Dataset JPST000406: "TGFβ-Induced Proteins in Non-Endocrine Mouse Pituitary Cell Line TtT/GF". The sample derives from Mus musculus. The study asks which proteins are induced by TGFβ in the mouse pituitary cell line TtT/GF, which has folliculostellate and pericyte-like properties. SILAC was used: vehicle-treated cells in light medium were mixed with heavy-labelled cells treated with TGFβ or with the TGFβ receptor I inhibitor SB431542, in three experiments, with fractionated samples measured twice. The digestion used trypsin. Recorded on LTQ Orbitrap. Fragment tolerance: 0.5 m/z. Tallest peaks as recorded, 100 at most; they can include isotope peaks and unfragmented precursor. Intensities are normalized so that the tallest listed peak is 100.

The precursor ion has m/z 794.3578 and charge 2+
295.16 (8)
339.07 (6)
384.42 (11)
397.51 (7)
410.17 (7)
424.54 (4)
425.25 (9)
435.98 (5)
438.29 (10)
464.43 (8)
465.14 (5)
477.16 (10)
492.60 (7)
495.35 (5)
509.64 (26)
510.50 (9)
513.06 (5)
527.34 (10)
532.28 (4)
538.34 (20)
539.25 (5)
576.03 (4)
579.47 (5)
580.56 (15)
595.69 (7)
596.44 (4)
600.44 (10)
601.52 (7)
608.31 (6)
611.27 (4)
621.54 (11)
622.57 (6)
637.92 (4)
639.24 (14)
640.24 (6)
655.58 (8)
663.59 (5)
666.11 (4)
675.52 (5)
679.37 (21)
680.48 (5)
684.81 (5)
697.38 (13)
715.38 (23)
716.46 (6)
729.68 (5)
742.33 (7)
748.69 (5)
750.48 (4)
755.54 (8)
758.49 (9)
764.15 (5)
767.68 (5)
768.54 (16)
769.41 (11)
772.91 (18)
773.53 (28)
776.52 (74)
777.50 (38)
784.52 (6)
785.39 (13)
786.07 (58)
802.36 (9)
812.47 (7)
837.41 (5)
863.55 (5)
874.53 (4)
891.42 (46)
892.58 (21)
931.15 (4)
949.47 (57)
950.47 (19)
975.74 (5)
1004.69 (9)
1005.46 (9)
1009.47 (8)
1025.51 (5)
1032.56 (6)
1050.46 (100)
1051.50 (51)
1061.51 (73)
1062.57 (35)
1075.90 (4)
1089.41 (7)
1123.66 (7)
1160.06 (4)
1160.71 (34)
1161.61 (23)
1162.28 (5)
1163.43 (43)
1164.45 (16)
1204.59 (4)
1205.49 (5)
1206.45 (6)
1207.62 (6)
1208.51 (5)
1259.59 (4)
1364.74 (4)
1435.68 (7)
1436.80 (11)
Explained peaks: 384.42: y3 +C[Carbamidomethyl]AK[Label:13C(6)]; 513.06: y4 +E; 600.44: y5 +S; 715.38: y6 +D; 802.36: y7 +S; 949.47: y8 +F; 1050.46: y9 +T; 1163.43: y10 +I; 425.25: b4; 538.34: b5 +I; 639.24: b6 +T; 1204.59: b11; 1364.74: b12 +C[Carbamidomethyl]; 1435.68: b13 +A; 697.38: y6-H2O; 1032.56: y9-H2O; 611.27: a6; 539.25: b5+i; 640.24: b6+i; 716.46: y6+i; 950.47: y8+i; 1051.50: y9+i; 1164.45: y10+i
Possible identities:
* GYGFITFSDSEC[Carbamidomethyl]AK[Label:13C(6)] [99%]
Modified residues: carbamidomethylation on C12 and a heavy SILAC label on K14; Formula: C64[13C]6H100N16O24S; Calculated monoisotopic mass: 1586.7018 Da; Share of listed intensity explained: 32%; Bond coverage: 10 of 13; Protein: RNA-binding protein 39 (Rbm39, Q8VH51); Residues: 292-305; Measured neutral mass: 1586.701 Da